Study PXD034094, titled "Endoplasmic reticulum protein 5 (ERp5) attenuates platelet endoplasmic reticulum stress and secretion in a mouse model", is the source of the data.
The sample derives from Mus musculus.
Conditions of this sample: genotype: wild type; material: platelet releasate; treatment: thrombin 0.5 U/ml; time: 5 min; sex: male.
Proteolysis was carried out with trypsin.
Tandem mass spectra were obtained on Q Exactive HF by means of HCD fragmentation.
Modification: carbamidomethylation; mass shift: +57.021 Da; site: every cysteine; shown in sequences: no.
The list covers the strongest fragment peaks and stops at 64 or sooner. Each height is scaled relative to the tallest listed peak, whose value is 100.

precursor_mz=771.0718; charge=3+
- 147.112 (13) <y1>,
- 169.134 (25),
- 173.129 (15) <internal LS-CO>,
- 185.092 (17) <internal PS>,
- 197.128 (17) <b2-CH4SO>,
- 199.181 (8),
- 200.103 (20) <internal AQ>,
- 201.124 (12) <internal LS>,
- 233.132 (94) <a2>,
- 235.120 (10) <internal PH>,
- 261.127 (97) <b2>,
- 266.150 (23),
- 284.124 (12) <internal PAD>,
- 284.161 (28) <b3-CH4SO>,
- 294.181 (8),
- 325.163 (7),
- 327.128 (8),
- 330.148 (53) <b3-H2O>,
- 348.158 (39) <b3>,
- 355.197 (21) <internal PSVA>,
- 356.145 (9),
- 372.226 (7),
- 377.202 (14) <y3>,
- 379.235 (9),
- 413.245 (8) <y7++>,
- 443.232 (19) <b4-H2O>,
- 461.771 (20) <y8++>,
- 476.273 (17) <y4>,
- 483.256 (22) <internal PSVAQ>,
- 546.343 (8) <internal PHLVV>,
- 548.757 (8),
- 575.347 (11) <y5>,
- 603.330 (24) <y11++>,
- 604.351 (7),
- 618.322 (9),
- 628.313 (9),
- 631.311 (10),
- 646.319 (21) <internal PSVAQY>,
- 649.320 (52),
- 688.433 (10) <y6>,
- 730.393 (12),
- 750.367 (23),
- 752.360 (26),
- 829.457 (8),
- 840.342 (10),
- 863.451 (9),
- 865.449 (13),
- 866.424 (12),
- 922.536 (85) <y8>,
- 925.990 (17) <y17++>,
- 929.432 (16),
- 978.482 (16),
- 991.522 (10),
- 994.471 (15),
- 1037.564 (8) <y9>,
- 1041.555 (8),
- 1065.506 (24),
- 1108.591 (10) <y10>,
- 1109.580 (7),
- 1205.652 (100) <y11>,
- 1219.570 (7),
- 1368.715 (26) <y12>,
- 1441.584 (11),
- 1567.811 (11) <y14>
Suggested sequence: M[Oxidation]LSLPSVAQYPADPHLVVTEK (99%)
PTMs: oxidation on M1
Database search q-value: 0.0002
Protein's organism: Mus musculus
Observed mass: 2310.194 Da